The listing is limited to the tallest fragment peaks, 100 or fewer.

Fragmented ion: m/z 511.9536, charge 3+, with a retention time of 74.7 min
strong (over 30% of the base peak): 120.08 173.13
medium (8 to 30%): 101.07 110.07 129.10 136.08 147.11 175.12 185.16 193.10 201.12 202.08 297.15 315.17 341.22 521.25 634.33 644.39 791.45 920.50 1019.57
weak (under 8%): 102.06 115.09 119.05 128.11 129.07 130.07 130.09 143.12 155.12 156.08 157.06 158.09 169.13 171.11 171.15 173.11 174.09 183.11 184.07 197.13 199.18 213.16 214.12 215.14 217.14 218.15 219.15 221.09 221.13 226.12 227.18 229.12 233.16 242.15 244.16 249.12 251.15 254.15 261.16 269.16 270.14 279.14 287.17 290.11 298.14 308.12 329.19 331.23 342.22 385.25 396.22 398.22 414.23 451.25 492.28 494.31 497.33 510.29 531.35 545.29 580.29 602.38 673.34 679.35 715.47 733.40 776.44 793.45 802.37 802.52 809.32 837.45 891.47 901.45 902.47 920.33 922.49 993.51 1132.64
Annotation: 147.11: y1; 244.16: y2; 341.22: y3; 171.11: y3(2+); 644.39: y5; 791.45: y6; 920.50: y7; 1019.57: y8; 510.29: y8(2+); 1132.64: y9; 201.12: b2; 315.17: b3; 129.10: y1-H2O; 130.09: y1-NH3; 183.11: b2-H2O; 297.15: b3-H2O; 298.14: b3-NH3; 173.13: a2; 287.17: a3; 174.09: internal-NS-CO; 184.07: internal-NS-H2O; 185.16: internal-IV-CO; 202.08: internal-NS; 213.16: internal-IV; 214.12: internal-VN; 229.12: internal-VE; 414.23: internal-VNSI; 451.25: internal-FFR; 580.29: internal-EFFR; 102.06: immonium E; 120.08: immonium F
Candidate: TVNSIVEFFRPPK
Confidence: 99%
Theoretical neutral mass: 1532.8351 Da
Precursor mass error: +2.5 ppm
Matched intensity: 61%
Protein: Intermembrane lipid transfer protein VPS13A (VPS13A, Q96RL7)
Protein positions: 597-609
Species: Homo sapiens
Neutral mass: 1532.839 Da
Stretches of unproven order: T1-V2, F9-R10

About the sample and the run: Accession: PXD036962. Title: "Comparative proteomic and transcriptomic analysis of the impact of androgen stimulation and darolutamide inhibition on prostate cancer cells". Sample from Homo sapiens. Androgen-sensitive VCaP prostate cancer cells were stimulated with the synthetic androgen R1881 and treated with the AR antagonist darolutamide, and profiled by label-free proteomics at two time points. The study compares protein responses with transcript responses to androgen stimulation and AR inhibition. The sample: strain: VCaP; material: prostate cancer cell line. Peptides were produced with trypsin as the protease. MS instrument: Q Exactive Plus | fragmentation: HCD.